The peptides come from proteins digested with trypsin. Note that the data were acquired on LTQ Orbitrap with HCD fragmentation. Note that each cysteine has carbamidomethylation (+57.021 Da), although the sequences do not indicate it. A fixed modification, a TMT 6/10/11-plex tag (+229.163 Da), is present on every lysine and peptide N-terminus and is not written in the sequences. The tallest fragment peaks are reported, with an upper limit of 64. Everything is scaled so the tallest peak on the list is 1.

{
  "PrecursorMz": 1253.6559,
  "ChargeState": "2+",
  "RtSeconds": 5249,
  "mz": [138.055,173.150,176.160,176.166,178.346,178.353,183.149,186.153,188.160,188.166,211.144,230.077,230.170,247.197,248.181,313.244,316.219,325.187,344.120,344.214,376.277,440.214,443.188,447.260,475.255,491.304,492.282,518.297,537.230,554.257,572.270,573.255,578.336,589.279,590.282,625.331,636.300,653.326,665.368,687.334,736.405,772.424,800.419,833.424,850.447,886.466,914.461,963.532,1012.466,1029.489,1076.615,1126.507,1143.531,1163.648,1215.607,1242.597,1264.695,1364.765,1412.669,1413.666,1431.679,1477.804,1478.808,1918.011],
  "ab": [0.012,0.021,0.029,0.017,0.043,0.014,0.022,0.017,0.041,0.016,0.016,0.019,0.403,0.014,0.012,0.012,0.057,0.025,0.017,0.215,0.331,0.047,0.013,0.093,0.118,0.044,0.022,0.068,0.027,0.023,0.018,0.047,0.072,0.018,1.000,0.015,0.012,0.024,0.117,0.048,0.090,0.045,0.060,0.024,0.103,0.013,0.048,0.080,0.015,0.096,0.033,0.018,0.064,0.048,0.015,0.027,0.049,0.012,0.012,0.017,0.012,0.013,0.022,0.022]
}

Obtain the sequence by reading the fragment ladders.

The precursor ion at m/z 1253.6559 carries charge 2+, so its neutral mass is 2505.297 Da.

y ladder, starting at 19.018 for water plus a proton, read from the C-terminus:
y1 376.277: +357.259 = K(+229.16)
y2 491.304: +115.027 = D
y3 578.336: +87.032 = S
y4 665.368: +87.032 = S
y5 736.405: +71.037 = A
y6 850.447: +114.042 = N
y7 963.532: +113.085 = L/I
y8 1076.615: +113.083 = L/I
y9 1163.648: +87.033 = S
y10 1264.695: +101.047 = T
y12 1477.804: +213.109 = maybe G + R, or N + V; order not shown
From the final y ion to the whole peptide (MH+): 1028.50 = an open gap

b series from the N-terminal end, starting value H+ (1.007):
b1 344.214: +343.207 = N with the terminal +229.16
b2 475.255: +131.041 = M
b3 590.282: +115.027 = D
b4 687.334: +97.052 = P
b5 800.419: +113.085 = L/I
b6 914.461: +114.042 = N
b7 1029.489: +115.028 = D
b8 1143.531: +114.042 = N
b9 1242.597: +99.066 = V

Sequence matched: NMDPLNDNVTSLLNASSDK (theoretical mass 2505.279 Da). Note that the steps do not separate L from I.

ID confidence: good
Peak labels: 183.15 is internal-PL-CO; 211.14 is internal-PL; 230.08 is internal-ND; 230.17 is whole tag; 316.22 is a1+; 325.19 is internal-PLN; 344.12 is internal-NDN; 344.21 is b1+; 376.28 is y1+; 440.21 is internal-DPLN; 443.19 is internal-NDNV; 447.26 is a2+; 475.26 is b2+; 491.30 is y2+; 554.26 is internal-PLNDN; 572.27 is b3-H2O+; 573.26 is b3-NH3+; 578.34 is y3+; 590.28 is b3+; 653.33 is internal-PLNDNV; 665.37 is y4+; 687.33 is b4+; 736.41 is y5+; 772.42 is a5+; 800.42 is b5+; 833.42 is y6-NH3+; 850.45 is y6+; 886.47 is a6+; 914.46 is b6+; 963.53 is y7+; 1012.47 is b7-NH3+; 1029.49 is b7+; 1076.62 is y8+; 1126.51 is b8-NH3+; 1143.53 is b8+; 1163.65 is y9+; 1242.60 is b9+; 1264.70 is y10+; 1412.67 is b11-H2O+; 1413.67 is b11-NH3+; 1477.80 is y12+; 1478.81 is y12+ isotope